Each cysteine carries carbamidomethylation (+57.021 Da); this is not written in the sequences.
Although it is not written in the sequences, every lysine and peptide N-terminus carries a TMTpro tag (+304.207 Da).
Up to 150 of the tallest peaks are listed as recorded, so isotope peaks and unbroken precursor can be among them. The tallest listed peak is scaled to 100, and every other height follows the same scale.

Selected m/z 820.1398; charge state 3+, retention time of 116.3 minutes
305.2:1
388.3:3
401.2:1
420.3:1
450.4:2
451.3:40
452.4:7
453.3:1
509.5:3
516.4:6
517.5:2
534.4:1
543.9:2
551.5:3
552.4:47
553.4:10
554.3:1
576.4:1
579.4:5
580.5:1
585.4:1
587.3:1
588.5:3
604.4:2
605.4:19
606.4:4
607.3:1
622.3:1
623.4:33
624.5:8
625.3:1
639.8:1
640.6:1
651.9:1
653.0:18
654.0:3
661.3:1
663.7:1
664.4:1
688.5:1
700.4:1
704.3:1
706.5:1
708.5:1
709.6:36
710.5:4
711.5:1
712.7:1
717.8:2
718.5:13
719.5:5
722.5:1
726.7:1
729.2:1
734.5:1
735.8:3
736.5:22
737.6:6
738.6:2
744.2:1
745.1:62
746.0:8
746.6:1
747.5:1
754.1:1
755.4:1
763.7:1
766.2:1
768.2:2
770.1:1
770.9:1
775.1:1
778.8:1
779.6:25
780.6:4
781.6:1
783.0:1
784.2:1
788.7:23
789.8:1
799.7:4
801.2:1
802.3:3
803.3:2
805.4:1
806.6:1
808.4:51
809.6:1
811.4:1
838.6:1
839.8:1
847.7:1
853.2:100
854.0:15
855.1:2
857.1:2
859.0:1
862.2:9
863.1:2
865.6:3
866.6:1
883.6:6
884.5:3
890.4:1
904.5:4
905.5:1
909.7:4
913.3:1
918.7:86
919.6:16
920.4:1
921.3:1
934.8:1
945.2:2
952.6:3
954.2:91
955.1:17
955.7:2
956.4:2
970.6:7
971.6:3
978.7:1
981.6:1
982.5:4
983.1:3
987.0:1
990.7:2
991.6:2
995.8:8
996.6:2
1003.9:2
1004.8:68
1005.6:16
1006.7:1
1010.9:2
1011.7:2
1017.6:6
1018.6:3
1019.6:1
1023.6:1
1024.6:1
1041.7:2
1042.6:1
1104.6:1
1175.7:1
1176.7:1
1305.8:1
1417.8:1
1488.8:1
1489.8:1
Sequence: DGVSAAVISAELASFLATK (0.99)
Error: -0.0 ppm
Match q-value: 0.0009
Precursor neutral mass: 2457.398 Da
Fragment assignments: y1 451.3 | y1 isotope 452.4 | b9-H2O++ 543.9 | y2 552.4 | y2 isotope 553.4 | b10-H2O++ 579.4 | b10++ 588.5 | y3-H2O 605.4 | y3 623.4 | y3 isotope 624.5 | b11++ 653.0 | b12++ 709.6 | y4-H2O 718.5 | y4 736.5 | y4 isotope 737.6 | b13++ 745.1 | b14-H2O++ 779.6 | b14++ 788.7 | b15-H2O++ 853.2 | b15++ 862.2 | y5-H2O 865.6 | y5-H2O isotope 866.6 | y5 883.6 | y5 isotope 884.5 | b7 904.5 | b7 isotope 905.5 | b16-H2O++ 909.7 | b16++ 918.7 | y6-H2O 952.6 | b17++ 954.2 | y6 970.6 | y6 isotope 971.6 | b18++ 1004.8 | b8 1017.6 | b8 isotope 1018.6

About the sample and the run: Sample from Homo sapiens. Conditions of this sample: material: retina (macular punch inferior to fovea); mixed in multiplex: post-mortem interval 12 h and 18 h, 7 donors; fraction: high pH fraction 33% acetonitrile. Enzyme: trypsin. The fragmentation method was CID, and the measurements were made on Orbitrap Eclipse. Fragment m/z values are accurate only to about 0.5.